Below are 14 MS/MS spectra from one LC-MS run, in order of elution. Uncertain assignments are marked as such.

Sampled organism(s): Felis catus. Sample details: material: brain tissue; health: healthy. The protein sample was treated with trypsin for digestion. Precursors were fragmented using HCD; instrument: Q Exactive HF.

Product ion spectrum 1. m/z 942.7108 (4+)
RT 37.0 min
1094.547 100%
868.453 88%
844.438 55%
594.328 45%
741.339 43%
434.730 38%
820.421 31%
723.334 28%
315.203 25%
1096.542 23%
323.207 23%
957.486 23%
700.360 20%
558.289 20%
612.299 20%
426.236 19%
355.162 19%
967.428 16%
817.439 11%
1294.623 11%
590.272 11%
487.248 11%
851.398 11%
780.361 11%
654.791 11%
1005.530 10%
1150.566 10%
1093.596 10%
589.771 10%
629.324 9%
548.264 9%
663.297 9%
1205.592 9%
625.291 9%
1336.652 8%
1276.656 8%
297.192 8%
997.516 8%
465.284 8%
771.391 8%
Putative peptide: EDAPKAEPEQTEAAAEGKPEPPKAAEPEPAAAAGDAPK at M+2
Estimated confidence: 90%
Other candidates: n/a
Calculated monoisotopic mass: 3764.8017 Da
Residues whose order the peaks leave open: E1-A6, P8-E9, Q10-E12, A13-K18, P19-E20, P21-A24, A25-E26, P27-E28, G34-D35, A36-K38
What each peak is:
1094.547 100% y12
868.453 88% y10
844.438 55% y18(2+)
594.328 45% int(PPKAAE)
741.339 43% b7
434.730 38% y10(2+)
820.421 31% unknown
723.334 28% b7-18
315.203 25% y3
1096.542 23% unknown
323.207 23% int(PPK)
957.486 23% y20(2+)
700.360 20% y8
558.289 20% y6
612.299 20% b6
426.236 19% int(PKAE)
355.162 19% int(PEQ)
967.428 16% b9
817.439 11% unknown
1294.623 11% y14
590.272 11% b11-18(2+) M+1
487.248 11% y5
851.398 11% unknown
780.361 11% unknown
654.791 11% b12-17(2+)
1005.530 10% unknown
1150.566 10% unknown
1093.596 10% unknown
589.771 10% b11-18(2+)
629.324 9% y7
548.264 9% unknown
663.297 9% b12(2+)
1205.592 9% y13-18
625.291 9% unknown
1336.652 8% b26(2+)
1276.656 8% unknown
297.192 8% y3-18
997.516 8% unknown
465.284 8% int(PPKAA)
771.391 8% y9

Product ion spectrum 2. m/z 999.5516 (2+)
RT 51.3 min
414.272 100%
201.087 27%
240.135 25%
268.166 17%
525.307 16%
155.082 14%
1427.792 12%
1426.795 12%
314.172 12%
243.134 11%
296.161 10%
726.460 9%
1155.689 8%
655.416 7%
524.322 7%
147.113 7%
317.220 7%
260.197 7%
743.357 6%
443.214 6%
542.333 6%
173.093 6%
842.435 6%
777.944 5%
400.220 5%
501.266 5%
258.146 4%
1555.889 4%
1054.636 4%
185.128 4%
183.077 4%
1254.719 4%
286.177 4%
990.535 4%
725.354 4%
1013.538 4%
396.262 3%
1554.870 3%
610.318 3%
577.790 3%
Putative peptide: EALEKGDVTTQVALQPGLK at M+1
Estimated confidence: 99%
Other candidates: n/a
Calculated monoisotopic mass: 1996.0841 Da
Residues whose order the peaks leave open: E1-A2, G6-D7, T10-V12
What each peak is:
414.272 100% y4
201.087 27% b2
240.135 25% int(EK-18)
268.166 17% int(PGL)
525.307 16% y5-17
155.082 14% int(PG)
1427.792 12% y14 M+1
1426.795 12% y14
314.172 12% b3
243.134 11% int(LE)
296.161 10% b3-18
726.460 9% y7
1155.689 8% y11
655.416 7% y6
524.322 7% unknown
147.113 7% y1
317.220 7% y3
260.197 7% y2
743.357 6% b7
443.214 6% b4
542.333 6% y5
173.093 6% a2
842.435 6% b8
777.944 5% y15(2+)
400.220 5% int(KGDV)
501.266 5% unknown
258.146 4% int(EK)
1555.889 4% unknown
1054.636 4% y10
185.128 4% int(AL)
183.077 4% b2-18
1254.719 4% unknown
286.177 4% a3
990.535 4% p-17(2+)
725.354 4% b7-18
1013.538 4% unknown
396.262 3% y4-18
1554.870 3% y15
610.318 3% b6-18
577.790 3% b11-18(2+)

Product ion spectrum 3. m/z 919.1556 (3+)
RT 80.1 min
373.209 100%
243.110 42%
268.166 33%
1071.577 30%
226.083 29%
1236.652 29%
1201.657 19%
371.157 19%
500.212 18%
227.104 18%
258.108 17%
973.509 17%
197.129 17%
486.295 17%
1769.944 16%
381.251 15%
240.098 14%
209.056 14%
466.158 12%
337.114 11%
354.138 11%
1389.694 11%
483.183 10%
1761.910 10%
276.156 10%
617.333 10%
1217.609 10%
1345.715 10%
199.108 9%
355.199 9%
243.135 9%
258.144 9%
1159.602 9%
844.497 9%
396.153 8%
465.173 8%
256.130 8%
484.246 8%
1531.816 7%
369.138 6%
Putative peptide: NQQELPVALTESVKEEDKVMLPEK at M+1
Estimated confidence: 99%
Other candidates: n/a
Calculated monoisotopic mass: 2753.4157 Da
Residues whose order the peaks leave open: N1-Q2, Q3-E4, P6-V7, A8-L9, T10-E11, S12-V13, E15-D17, K18-V19, E23-K24
What each peak is:
373.209 100% y3
243.110 42% b2
268.166 33% int(PVA)
1071.577 30% y19(2+)
226.083 29% b2-17
1236.652 29% unknown
1201.657 19% unknown
371.157 19% unknown
500.212 18% b4
227.104 18% int(PE)
258.108 17% int(QE)
973.509 17% y17(2+)
197.129 17% int(PV)
486.295 17% y4
1769.944 16% unknown
381.251 15% int(LPVA)
240.098 14% int(QE-18)
209.056 14% unknown
466.158 12% unknown
337.114 11% unknown
354.138 11% b3-17
1389.694 11% unknown
483.183 10% b4-17
1761.910 10% y15
276.156 10% y2
617.333 10% y5
1217.609 10% y10
1345.715 10% y11
199.108 9% int(PE-28)
355.199 9% y3-18
243.135 9% int(EL)
258.144 9% y2-18
1159.602 9% unknown
844.497 9% y7
396.153 8% unknown
465.173 8% unknown
256.130 8% unknown
484.246 8% unknown
1531.816 7% y13
369.138 6% unknown

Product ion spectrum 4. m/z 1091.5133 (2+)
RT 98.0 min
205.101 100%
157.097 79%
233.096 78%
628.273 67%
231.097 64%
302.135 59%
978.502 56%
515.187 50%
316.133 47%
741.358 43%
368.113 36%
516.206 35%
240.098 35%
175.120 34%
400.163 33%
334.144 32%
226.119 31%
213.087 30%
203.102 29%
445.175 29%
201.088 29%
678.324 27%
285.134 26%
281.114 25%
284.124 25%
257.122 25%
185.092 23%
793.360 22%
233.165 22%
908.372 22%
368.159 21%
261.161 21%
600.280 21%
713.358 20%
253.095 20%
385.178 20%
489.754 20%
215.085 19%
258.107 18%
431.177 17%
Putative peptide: no confident match

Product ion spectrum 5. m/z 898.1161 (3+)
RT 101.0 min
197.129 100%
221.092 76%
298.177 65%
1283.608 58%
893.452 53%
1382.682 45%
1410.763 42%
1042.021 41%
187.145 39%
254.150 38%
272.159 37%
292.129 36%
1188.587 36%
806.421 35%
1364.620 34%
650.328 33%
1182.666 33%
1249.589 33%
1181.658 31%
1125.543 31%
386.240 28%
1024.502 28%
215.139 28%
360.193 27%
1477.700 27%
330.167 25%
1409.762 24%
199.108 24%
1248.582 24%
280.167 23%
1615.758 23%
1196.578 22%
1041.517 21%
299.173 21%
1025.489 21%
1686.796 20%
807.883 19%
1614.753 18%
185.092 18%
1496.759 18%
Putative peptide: SPLSVSSPEGTGTWLHYTSGVGTGRR at M+3
Estimated confidence: 20%
Other candidates: YGAFGLPVTVAHLDGQTHMLFGSDR at M+3, 15%; other, 65%
Different peptides fit this precursor.
What each peak is (best match):
197.129 100% unknown
221.092 76% unknown
298.177 65% b3
1283.608 58% unknown
893.452 53% unknown
1382.682 45% unknown
1410.763 42% unknown
1042.021 41% unknown
187.145 39% unknown
254.150 38% unknown
272.159 37% unknown
292.129 36% unknown
1188.587 36% unknown
806.421 35% unknown
1364.620 34% unknown
650.328 33% unknown
1182.666 33% unknown
1249.589 33% b25-17(2+)
1181.658 31% unknown
1125.543 31% unknown
386.240 28% unknown
1024.502 28% b11-18
215.139 28% unknown
360.193 27% unknown
1477.700 27% unknown
330.167 25% unknown
1409.762 24% unknown
199.108 24% unknown
1248.582 24% unknown
280.167 23% b3-18
1615.758 23% unknown
1196.578 22% y23(2+)
1041.517 21% unknown
299.173 21% unknown
1025.489 21% unknown
1686.796 20% unknown
807.883 19% unknown
1614.753 18% unknown
185.092 18% b2
1496.759 18% unknown

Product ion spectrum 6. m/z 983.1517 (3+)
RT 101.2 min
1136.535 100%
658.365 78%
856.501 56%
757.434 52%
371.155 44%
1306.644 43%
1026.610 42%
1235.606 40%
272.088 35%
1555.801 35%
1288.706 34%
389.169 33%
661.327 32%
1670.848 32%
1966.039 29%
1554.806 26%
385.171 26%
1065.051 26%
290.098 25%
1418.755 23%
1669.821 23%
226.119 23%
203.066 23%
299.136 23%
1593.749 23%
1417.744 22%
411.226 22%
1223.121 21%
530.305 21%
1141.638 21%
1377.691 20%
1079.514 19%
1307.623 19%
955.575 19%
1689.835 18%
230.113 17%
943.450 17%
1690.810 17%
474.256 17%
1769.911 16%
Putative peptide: QTPQSVPYQDLPHLVN(+0.98)ADGQYLFC(+57.02)R
Estimated confidence: 10%
Other candidates: EAKPHLESYSAGVKHYEADDFELAIK, 10%; QTPQSVPYQDLPHLVNADGQYLFC(+57.02)R at M+1, 5%; other, 75%
What each peak is (best match):
1136.535 100% unknown
658.365 78% unknown
856.501 56% unknown
757.434 52% unknown
371.155 44% unknown
1306.644 43% unknown
1026.610 42% unknown
1235.606 40% unknown
272.088 35% unknown
1555.801 35% unknown
1288.706 34% unknown
389.169 33% unknown
661.327 32% unknown
1670.848 32% unknown
1966.039 29% unknown
1554.806 26% unknown
385.171 26% unknown
1065.051 26% unknown
290.098 25% unknown
1418.755 23% unknown
1669.821 23% unknown
226.119 23% unknown
203.066 23% unknown
299.136 23% unknown
1593.749 23% y13
1417.744 22% unknown
411.226 22% unknown
1223.121 21% unknown
530.305 21% unknown
1141.638 21% unknown
1377.691 20% unknown
1079.514 19% unknown
1307.623 19% unknown
955.575 19% unknown
1689.835 18% unknown
230.113 17% b2
943.450 17% y7
1690.810 17% y14
474.256 17% unknown
1769.911 16% unknown

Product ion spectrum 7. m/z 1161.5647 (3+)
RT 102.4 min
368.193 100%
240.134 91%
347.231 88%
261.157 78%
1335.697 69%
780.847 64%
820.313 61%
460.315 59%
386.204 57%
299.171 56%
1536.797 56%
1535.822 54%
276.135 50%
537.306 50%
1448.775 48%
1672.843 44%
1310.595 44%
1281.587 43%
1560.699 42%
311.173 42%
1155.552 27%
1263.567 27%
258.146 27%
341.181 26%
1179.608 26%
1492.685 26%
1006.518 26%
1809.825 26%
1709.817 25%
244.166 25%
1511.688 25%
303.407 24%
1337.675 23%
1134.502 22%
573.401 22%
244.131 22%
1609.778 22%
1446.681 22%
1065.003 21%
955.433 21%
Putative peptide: GLQSIFQEQGMTESVHTWQDHGYLATYINK at M+1
Estimated confidence: 20%
Other candidates: GLQSIFQEQGMTESVHTWQ(+0.98)DHGYLATYINK, 15%; GLQSIFQ(+0.98)EQGMTESVHTWQDHGYLATYINK, 10%; GLQSIFQEQ(+0.98)GMTESVHTWQDHGYLATYINK, 10%; other, 45%
What each peak is (best match):
368.193 100% b4-18
240.134 91% unknown
347.231 88% unknown
261.157 78% y2
1335.697 69% unknown
780.847 64% unknown
820.313 61% unknown
460.315 59% unknown
386.204 57% b4
299.171 56% b3
1536.797 56% unknown
1535.822 54% unknown
276.135 50% unknown
537.306 50% y4
1448.775 48% unknown
1672.843 44% unknown
1310.595 44% unknown
1281.587 43% y22-17(2+)
1560.699 42% unknown
311.173 42% unknown
1155.552 27% p-17(3+)
1263.567 27% unknown
258.146 27% unknown
341.181 26% unknown
1179.608 26% y10
1492.685 26% unknown
1006.518 26% unknown
1809.825 26% unknown
1709.817 25% y14
244.166 25% unknown
1511.688 25% unknown
303.407 24% unknown
1337.675 23% unknown
1134.502 22% unknown
573.401 22% unknown
244.131 22% y2-17
1609.778 22% unknown
1446.681 22% unknown
1065.003 21% unknown
955.433 21% unknown

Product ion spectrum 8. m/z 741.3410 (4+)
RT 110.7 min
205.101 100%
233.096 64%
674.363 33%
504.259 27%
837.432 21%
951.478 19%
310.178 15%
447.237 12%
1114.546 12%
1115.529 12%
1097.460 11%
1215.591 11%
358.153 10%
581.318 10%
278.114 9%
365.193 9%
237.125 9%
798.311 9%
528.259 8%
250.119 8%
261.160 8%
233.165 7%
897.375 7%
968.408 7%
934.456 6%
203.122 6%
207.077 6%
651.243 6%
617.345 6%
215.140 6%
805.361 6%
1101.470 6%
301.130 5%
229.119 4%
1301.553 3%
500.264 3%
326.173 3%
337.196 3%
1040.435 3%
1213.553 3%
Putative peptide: TMVGFGPEDDHFVAELTYNYGIGHYK at M+2
Estimated confidence: 90%
Other candidates: n/a
Calculated monoisotopic mass: 2959.3487 Da
Residues whose order the peaks leave open: T1-M2, V3-L16, Y25-K26
What each peak is:
205.101 100% a2
233.096 64% b2
674.363 33% y6
504.259 27% y4
837.432 21% y7
951.478 19% y8
310.178 15% y2
447.237 12% y3
1114.546 12% y9
1115.529 12% unknown
1097.460 11% unknown
1215.591 11% y10
358.153 10% int(GHY)
581.318 10% unknown
278.114 9% int(YN)
365.193 9% int(GIGH)
237.125 9% unknown
798.311 9% unknown
528.259 8% unknown
250.119 8% int(YN-28)
261.160 8% unknown
233.165 7% unknown
897.375 7% unknown
968.408 7% unknown
934.456 6% y8-17
203.122 6% unknown
207.077 6% unknown
651.243 6% unknown
617.345 6% y5
215.140 6% int(LT)
805.361 6% unknown
1101.470 6% unknown
301.130 5% int(HY)
229.119 4% unknown
1301.553 3% unknown
500.264 3% unknown
326.173 3% unknown
337.196 3% unknown
1040.435 3% unknown
1213.553 3% unknown

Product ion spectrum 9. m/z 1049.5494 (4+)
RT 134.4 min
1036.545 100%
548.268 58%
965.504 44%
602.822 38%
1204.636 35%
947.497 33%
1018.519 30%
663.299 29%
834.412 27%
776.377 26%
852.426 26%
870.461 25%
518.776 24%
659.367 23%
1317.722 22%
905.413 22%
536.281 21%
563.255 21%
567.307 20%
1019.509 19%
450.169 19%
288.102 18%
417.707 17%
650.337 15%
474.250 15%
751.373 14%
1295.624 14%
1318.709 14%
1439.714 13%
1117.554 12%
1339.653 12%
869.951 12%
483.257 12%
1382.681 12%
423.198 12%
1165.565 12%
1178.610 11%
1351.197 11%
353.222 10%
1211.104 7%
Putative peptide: AVDHINTTIAPALISSGLSVVEQEKLDNLM(+15.99)LELDGTENK at M+1
Estimated confidence: 80%
Other candidates: other, 20%
What each peak is:
1036.545 100% b10
548.268 58% y5
965.504 44% b9
602.822 38% b12(2+)
1204.636 35% b12
947.497 33% b9-18
1018.519 30% y9
663.299 29% y6
834.412 27% b8-18
776.377 26% y7
852.426 26% b8
870.461 25% unknown
518.776 24% b10(2+)
659.367 23% b13(2+)
1317.722 22% b13
905.413 22% y8
536.281 21% b5
563.255 21% unknown
567.307 20% b11(2+)
1019.509 19% b10-17
450.169 19% unknown
288.102 18% unknown
417.707 17% b8-18(2+)
650.337 15% b6
474.250 15% b9-18(2+)
751.373 14% b7
1295.624 14% y23(2+)
1318.709 14% unknown
1439.714 13% unknown
1117.554 12% y19(2+)
1339.653 12% unknown
869.951 12% unknown
483.257 12% b9(2+)
1382.681 12% y25(2+)
423.198 12% b4
1165.565 12% unknown
1178.610 11% unknown
1351.197 11% unknown
353.222 10% int(IAPA)
1211.104 7% unknown

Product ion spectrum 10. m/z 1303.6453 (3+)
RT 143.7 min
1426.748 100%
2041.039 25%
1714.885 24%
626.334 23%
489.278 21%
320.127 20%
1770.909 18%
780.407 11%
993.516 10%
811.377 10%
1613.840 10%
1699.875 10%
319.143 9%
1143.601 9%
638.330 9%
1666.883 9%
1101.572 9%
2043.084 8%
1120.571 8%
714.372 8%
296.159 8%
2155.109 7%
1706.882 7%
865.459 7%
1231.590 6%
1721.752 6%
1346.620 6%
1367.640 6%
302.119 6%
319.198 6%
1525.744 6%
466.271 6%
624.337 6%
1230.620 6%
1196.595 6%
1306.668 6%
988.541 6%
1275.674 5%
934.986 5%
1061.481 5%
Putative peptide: SMTC(+57.02)PPTGLTEDILTHIGNVASSVPVENFTIHGGLSR at M+1
Estimated confidence: 90%
Other candidates: n/a
Calculated monoisotopic mass: 3906.9244 Da
Residues whose order the peaks leave open: S1-T3, P5-I17, G18-V20, S22-V24, P25-V26, N28-I31, G33-R37
What each peak is:
1426.748 100% y13
2041.039 25% y20
1714.885 24% y33(2+)
626.334 23% y6
489.278 21% y5
320.127 20% b3
1770.909 18% y17
780.407 11% unknown
993.516 10% unknown
811.377 10% unknown
1613.840 10% unknown
1699.875 10% y16
319.143 9% unknown
1143.601 9% unknown
638.330 9% unknown
1666.883 9% unknown
1101.572 9% y10
2043.084 8% unknown
1120.571 8% unknown
714.372 8% unknown
296.159 8% int(PPT)
2155.109 7% unknown
1706.882 7% unknown
865.459 7% unknown
1231.590 6% unknown
1721.752 6% unknown
1346.620 6% unknown
1367.640 6% unknown
302.119 6% b3-18
319.198 6% unknown
1525.744 6% b29-18(2+)
466.271 6% unknown
624.337 6% unknown
1230.620 6% y11
1196.595 6% unknown
1306.668 6% unknown
988.541 6% unknown
1275.674 5% unknown
934.986 5% unknown
1061.481 5% unknown

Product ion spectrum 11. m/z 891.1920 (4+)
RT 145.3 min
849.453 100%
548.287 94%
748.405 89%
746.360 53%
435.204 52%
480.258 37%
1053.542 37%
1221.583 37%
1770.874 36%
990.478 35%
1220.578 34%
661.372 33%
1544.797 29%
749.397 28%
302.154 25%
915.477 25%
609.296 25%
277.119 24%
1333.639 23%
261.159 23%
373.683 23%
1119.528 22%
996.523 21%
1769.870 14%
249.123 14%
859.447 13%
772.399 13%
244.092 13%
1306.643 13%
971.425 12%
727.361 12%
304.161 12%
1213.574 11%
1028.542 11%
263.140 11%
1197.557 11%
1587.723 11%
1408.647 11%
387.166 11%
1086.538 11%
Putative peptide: MAVQFELEDLNMRPDPEPLLTEMIHEAAYR at M+3
Estimated confidence: 65%
Other candidates: MAVQFELEDLN(+0.98)MRPDPEPLLTEMIHEAAYR at M+2, 25%; other, 10%
The 1 Da shift has two readings: isotope or deamidation.
What each peak is (best match):
849.453 100% unknown
548.287 94% unknown
748.405 89% unknown
746.360 53% y6
435.204 52% unknown
480.258 37% y4
1053.542 37% unknown
1221.583 37% y10 M+1
1770.874 36% y15 M+1
990.478 35% y8
1220.578 34% y10
661.372 33% unknown
1544.797 29% unknown
749.397 28% unknown
302.154 25% b3
915.477 25% unknown
609.296 25% y5
277.119 24% unknown
1333.639 23% y11
261.159 23% unknown
373.683 23% y6(2+)
1119.528 22% y9
996.523 21% unknown
1769.870 14% y15
249.123 14% unknown
859.447 13% y7
772.399 13% y13(2+)
244.092 13% unknown
1306.643 13% unknown
971.425 12% unknown
727.361 12% unknown
304.161 12% unknown
1213.574 11% unknown
1028.542 11% unknown
263.140 11% unknown
1197.557 11% unknown
1587.723 11% unknown
1408.647 11% unknown
387.166 11% unknown
1086.538 11% y27(3+)

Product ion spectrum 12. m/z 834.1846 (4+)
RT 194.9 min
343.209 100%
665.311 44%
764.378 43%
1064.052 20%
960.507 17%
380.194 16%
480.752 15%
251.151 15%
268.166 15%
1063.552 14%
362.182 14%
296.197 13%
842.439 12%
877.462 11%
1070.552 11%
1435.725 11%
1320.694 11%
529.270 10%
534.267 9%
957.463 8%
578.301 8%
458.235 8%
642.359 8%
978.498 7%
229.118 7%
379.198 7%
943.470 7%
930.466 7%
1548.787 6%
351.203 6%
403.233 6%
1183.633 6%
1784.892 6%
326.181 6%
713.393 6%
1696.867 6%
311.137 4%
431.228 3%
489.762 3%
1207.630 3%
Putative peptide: HLEPGMVLTVEPGIYFIDHLLDEALADPAR at M+2
Estimated confidence: 99%
Other candidates: n/a
Calculated monoisotopic mass: 3330.6958 Da
Residues whose order the peaks leave open: H1-L2, P4-G5, V10-E11, P12-F16, P28-R30
What each peak is:
343.209 100% y3
665.311 44% b6
764.378 43% b7
1064.052 20% y19(2+) M+1
960.507 17% b9-18
380.194 16% b3
480.752 15% b9-18(2+)
251.151 15% b2
268.166 15% int(PGI)
1063.552 14% y19(2+)
362.182 14% b3-18
296.197 13% unknown
842.439 12% y8
877.462 11% b8
1070.552 11% y10
1435.725 11% y13
1320.694 11% y12
529.270 10% y5
534.267 9% b5
957.463 8% y9
578.301 8% int(PGIYF)
458.235 8% y4
642.359 8% y6
978.498 7% b9
229.118 7% int(VE)
379.198 7% unknown
943.470 7% unknown
930.466 7% unknown
1548.787 6% y14
351.203 6% unknown
403.233 6% unknown
1183.633 6% y11
1784.892 6% unknown
326.181 6% y3-17
713.393 6% y7
1696.867 6% unknown
311.137 4% unknown
431.228 3% int(PGIY)
489.762 3% b9(2+)
1207.630 3% unknown

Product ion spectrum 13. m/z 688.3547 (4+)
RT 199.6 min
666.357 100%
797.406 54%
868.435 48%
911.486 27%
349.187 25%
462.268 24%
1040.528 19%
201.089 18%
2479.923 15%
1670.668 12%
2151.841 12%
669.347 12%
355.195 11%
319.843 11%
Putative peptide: VPGTVLSQEEVEGELAELAMGFLSSR at M+2
Estimated confidence: 90%
Other candidates: n/a
Calculated monoisotopic mass: 2747.3688 Da
Residues whose order the peaks leave open: V1-T4, V5-E9, V11-L18, G21-F22, S24-R26
What each peak is:
666.357 100% y6
797.406 54% y7
868.435 48% y8
911.486 27% b9
349.187 25% y3
462.268 24% y4
1040.528 19% b10
201.089 18% int(AE)
2479.923 15% unknown
1670.668 12% unknown
2151.841 12% unknown
669.347 12% unknown
355.195 11% b4
319.843 11% unknown

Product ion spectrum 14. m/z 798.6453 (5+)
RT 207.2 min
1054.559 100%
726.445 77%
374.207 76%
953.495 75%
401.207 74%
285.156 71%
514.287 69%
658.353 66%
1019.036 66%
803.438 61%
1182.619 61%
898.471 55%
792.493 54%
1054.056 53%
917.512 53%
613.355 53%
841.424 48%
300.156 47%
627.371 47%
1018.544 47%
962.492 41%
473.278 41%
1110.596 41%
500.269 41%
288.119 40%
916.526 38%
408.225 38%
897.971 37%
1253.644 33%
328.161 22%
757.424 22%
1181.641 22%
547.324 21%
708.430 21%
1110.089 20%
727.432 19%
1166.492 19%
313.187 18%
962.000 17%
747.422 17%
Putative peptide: ILTDALVPYLVGQVAAGAQ(+0.98)ALQLFESHAGHLGPQLFNK at M+1
Estimated confidence: 35%
Other candidates: ILTDALVPYLVGQVAAGAQALQLFESHAGHLGPQLFNK at M+2, 35%; ILTDALVPYLVGQVAAGAQALQ(+0.98)LFESHAGHLGPQLFNK at M+1, 15%
The 1 Da shift has two readings: isotope or deamidation.
What each peak is (best match):
1054.559 100% y19(2+) M+1
726.445 77% b7
374.207 76% int(PYL)
953.495 75% y17-17(2+)
401.207 74% unknown
285.156 71% int(VGQ)
514.287 69% b5
658.353 66% int(PYLVGQ)
1019.036 66% unknown
803.438 61% y7
1182.619 61% y22(2+)
898.471 55% y16(2+) M+1
792.493 54% unknown
1054.056 53% y19(2+)
917.512 53% unknown
613.355 53% unknown
841.424 48% y15(2+)
300.156 47% int(DAL)
627.371 47% b6
1018.544 47% y18(2+)
962.492 41% unknown
473.278 41% int(LVPY)
1110.596 41% y10
500.269 41% unknown
288.119 40% int(TDA)
916.526 38% y8
408.225 38% y3
897.971 37% y16(2+)
1253.644 33% y24(2+)
328.161 22% unknown
757.424 22% unknown
1181.641 22% y11
547.324 21% unknown
708.430 21% b7-18
1110.089 20% unknown
727.432 19% unknown
1166.492 19% unknown
313.187 18% int(ALQ)
962.000 17% y17(2+)
747.422 17% unknown